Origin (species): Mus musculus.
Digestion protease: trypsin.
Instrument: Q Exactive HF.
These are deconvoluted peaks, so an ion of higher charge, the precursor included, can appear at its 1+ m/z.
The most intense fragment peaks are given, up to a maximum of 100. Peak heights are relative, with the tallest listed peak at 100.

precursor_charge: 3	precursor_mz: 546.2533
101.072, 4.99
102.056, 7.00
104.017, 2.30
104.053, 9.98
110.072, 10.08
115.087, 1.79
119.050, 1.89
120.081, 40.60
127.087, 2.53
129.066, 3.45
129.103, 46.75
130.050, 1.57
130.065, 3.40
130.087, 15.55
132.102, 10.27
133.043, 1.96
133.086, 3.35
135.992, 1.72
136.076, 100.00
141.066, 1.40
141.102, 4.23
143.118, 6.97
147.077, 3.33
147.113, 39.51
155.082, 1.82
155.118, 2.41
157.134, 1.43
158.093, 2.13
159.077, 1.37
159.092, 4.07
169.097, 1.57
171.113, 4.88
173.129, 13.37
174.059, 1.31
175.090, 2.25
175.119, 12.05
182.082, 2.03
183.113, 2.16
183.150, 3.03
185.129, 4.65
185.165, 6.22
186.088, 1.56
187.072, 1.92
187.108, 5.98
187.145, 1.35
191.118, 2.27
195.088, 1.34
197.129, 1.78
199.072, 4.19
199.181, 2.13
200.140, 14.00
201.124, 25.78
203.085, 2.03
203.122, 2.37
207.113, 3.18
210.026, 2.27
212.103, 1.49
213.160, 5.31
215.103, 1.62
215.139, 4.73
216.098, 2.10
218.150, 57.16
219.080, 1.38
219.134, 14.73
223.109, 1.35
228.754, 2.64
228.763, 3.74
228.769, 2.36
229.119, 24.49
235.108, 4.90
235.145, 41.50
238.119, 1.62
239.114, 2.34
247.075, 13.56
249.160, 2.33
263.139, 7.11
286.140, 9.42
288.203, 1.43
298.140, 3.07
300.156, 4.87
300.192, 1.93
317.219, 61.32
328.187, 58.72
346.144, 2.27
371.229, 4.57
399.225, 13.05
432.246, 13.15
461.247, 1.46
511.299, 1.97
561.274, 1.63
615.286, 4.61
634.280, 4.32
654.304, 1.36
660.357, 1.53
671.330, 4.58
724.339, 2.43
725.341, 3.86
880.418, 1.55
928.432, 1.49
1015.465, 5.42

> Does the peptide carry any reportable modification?
Yes, specifically carbamidomethylation on C9.

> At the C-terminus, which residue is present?
The residue is lysine (K).

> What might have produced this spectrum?
  YVMDLSEQC(cam)GHGLK [0.99]

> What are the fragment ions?
147.11 (y1); 317.22 (y3); 511.30 (y5); 671.33 (y6); 928.43 (y8); 1015.47 (y9); 263.14 (b2); 129.10 (y1-H2O); 130.09 (y1-NH3); 300.19 (y3-NH3); 654.30 (y6-NH3); 235.15 (a2); 346.14 (internal-VMD); 101.07 (Imm-Q); 102.06 (Imm-E); 104.05 (Imm-M); 110.07 (Imm-H); 133.04 (Imm-C(cam)); 136.08 (Imm-Y)